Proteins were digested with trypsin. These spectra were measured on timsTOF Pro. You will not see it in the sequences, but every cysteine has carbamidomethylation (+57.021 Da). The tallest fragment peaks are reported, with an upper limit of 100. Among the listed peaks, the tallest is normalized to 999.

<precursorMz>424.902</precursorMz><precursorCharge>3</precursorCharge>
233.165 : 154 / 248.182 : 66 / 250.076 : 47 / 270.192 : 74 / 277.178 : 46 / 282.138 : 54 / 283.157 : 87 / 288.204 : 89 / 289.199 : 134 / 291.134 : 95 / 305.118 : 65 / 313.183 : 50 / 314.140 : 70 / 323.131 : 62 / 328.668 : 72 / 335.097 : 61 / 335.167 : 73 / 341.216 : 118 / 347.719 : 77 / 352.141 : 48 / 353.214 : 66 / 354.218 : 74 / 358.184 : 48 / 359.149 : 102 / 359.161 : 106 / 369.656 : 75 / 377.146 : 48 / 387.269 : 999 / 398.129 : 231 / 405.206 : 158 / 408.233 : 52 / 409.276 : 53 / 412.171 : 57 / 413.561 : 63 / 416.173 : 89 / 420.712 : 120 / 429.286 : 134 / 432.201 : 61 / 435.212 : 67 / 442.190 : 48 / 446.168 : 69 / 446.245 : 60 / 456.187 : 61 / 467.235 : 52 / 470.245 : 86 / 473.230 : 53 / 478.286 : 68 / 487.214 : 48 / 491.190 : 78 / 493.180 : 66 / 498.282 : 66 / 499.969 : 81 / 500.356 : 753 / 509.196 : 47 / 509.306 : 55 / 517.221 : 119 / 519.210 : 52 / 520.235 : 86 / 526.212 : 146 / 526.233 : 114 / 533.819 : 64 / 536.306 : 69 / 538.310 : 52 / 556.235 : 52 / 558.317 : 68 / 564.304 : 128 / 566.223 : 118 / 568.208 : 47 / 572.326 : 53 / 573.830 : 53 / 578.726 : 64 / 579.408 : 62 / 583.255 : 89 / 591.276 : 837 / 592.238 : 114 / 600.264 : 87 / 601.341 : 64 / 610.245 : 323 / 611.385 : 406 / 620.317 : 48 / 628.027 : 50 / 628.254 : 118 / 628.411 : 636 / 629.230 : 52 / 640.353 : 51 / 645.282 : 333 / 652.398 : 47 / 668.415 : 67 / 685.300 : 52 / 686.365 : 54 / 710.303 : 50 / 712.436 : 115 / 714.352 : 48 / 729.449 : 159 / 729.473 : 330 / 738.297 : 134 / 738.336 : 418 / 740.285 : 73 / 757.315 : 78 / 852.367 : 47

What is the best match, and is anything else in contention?
QGDDKTQIVIR
Confidence: near certain

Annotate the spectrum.
270.19: y2-H2O, 288.20: y2, 314.14: b6-H2O²⁺, 341.22: int. QIV, 387.27: y3, 398.13: b4-H2O, 429.29: y7²⁺, 435.21: b8-NH3²⁺, 478.29: y8-NH3²⁺, 500.36: y4, 526.23: b5-H2O, 564.30: y10-NH3²⁺, 611.39: y5-NH3, 628.25: b6-NH3, 628.41: y5, 645.28: b6, 712.44: y6-NH3, 729.47: y6

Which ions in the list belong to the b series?
b6.

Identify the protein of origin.
YjgP/YjgQ family membrane permease (CCNA_01761, A0A0H3C7C4), residues 157 to 167.

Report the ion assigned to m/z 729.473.
m/z: 729.473 | Ion: y6 | Description: the last 6 residues (TQIVIR), charge 1+

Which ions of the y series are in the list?
y2, y3, y4, y5, y6 and y7.